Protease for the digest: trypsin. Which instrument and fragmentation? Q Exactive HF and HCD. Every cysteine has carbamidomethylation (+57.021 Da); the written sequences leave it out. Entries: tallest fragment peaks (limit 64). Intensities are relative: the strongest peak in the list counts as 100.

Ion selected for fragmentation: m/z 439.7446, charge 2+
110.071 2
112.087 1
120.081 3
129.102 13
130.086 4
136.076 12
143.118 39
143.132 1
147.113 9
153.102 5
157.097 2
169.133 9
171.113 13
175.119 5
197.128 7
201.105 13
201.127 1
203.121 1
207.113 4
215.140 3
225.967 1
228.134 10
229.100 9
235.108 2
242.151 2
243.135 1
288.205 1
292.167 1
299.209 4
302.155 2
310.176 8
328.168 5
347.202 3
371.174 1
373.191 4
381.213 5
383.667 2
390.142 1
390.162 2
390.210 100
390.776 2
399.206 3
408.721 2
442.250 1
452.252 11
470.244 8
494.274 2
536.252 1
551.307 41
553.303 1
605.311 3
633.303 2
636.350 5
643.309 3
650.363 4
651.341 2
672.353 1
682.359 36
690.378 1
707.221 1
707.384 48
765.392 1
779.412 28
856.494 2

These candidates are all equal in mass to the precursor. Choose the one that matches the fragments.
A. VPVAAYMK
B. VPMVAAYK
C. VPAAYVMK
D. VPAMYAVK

B
b and y ions with a match: 5 for A, 9 for B, 5 for C and 7 for D.

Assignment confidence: confident
Annotation:
390.210: y7^2
551.307: b6-18
682.359: y6
779.412: y7
201.105: internal PM-28
129.102: y1-18
136.076: imm. Y
452.252: y4
147.113: y1
169.133: a2
229.100: internal PM
470.244: internal PMVAA
310.176: y2
197.128: b2
381.213: y3
328.168: b3
130.086: y1-17
207.113: internal AY-28
373.191: internal MVAA
399.206: internal PMVA
242.151: internal VAA
633.303: internal PMVAAY
302.155: internal MVA
235.108: internal AY
292.167: y2-18
Probably mixed in: AVGVGFATR/2 at m/z 439.25, with b2 171.113, y1 175.119, b3 228.134, y3 347.202, y4 494.274, y6 650.363, y7 707.384